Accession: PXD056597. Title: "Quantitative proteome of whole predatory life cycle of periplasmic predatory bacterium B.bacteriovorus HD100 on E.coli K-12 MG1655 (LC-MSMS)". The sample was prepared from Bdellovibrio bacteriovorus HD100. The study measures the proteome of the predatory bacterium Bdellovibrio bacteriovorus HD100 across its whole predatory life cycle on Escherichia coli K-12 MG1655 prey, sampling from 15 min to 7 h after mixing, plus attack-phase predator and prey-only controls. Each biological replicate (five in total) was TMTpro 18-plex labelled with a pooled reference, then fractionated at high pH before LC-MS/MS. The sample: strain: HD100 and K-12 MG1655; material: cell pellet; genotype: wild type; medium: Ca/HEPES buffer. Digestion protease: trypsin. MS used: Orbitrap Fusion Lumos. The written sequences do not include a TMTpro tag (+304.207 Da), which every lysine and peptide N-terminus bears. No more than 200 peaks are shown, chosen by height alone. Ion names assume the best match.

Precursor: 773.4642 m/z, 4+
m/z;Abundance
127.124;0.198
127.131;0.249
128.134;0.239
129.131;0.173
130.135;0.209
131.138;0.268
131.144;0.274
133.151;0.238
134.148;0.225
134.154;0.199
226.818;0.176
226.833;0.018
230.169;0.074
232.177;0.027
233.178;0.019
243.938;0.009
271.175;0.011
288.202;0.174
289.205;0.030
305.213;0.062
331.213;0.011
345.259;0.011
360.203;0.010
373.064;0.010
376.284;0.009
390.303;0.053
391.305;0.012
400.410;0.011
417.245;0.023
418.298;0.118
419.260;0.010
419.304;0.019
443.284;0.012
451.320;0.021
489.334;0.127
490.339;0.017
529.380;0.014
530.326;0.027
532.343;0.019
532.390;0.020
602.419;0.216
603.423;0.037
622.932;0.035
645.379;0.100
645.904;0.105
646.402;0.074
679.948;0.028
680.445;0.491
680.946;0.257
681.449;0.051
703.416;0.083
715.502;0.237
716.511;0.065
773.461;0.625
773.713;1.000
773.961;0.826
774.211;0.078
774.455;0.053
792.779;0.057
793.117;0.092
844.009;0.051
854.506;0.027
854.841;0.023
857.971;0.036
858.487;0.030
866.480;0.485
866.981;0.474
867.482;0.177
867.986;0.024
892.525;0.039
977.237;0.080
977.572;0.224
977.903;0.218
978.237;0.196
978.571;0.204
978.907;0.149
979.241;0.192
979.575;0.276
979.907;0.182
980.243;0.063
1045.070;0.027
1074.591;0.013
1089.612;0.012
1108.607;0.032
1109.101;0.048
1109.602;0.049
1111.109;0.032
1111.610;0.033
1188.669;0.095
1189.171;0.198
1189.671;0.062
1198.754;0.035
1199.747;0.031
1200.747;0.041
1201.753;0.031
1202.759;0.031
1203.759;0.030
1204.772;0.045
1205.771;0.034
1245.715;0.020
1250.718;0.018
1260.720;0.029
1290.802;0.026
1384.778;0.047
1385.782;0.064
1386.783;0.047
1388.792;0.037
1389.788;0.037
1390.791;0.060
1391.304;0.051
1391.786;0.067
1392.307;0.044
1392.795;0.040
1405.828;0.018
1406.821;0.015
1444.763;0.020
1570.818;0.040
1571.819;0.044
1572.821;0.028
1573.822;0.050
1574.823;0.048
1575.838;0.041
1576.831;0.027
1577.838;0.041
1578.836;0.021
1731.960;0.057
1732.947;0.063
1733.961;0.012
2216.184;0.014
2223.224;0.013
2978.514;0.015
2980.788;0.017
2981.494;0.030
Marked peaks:
* 288.20 = y2 +IR
* 417.25 = y3 +E
* 530.33 = y4 +L
* 1290.80 = y8
* 645.90 = y8(2+)
* 1405.83 = y9 +D
* 703.42 = y9(2+)
* 1731.96 = y12 +PND
* 866.48 = y12(2+)
* 1188.67 = y15(2+) +PKD
* 792.78 = y15(3+)
* 418.30 = b1 +I
* 489.33 = b2 +A
* 602.42 = b3 +L
* 715.50 = b4 +I
* 622.93 = b6(2+) +PK
* 680.45 = b7(2+) +D
* 854.51 = b15(3+)
* 271.18 = y2-17
* 1388.79 = y9-17
* 857.97 = y12-17(2+)
* 390.30 = a1
* 773.46 = prec(4+)
* 305.21 = whole tag
* 127.12 = reporter ion
* 127.13 = reporter ion
* 128.13 = reporter ion
* 129.13 = reporter ion
* 130.14 = reporter ion
* 131.14 = reporter ion
* 131.14 = reporter ion
* 133.15 = reporter ion
* 134.15 = reporter ion
* 134.15 = reporter ion
* 289.21 = y2 13C
* 391.31 = a1 13C
* 419.30 = b1 13C
* 490.34 = b2 13C
* 603.42 = b3 13C
* 646.40 = y8(2+) 13C
* 680.95 = b7(2+) 13C
* 681.45 = b7(2+) 13C2
* 716.51 = b4 13C
* 773.71 = prec(4+) 13C
* 773.96 = prec(4+) 13C2
* 774.21 = prec(4+) 13C3
* 793.12 = y15(3+) 13C
* 854.84 = b15(3+) 13C
* 866.98 = y12(2+) 13C
* 867.48 = y12(2+) 13C2
* 867.99 = y12(2+) 13C3
* 1189.17 = y15(2+) 13C
* 1189.67 = y15(2+) 13C2
* 1389.79 = y9-17 13C
* 1390.79 = y9-17 13C2
* 1391.79 = y9-17 13C3
* 1406.82 = y9 13C
Peptide candidates: {"IALIPKDPNDDKNTILEIR": "99%"}
Modified residues: only the fixed ones | Theoretical neutral mass: 3089.8270 Da | Mass error: +0.2 ppm | Explained intensity: 70% | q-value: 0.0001 | Source protein: Peptide chain release factor 1 (prfA, Q6MRK9) | Neutral mass: 3089.828 Da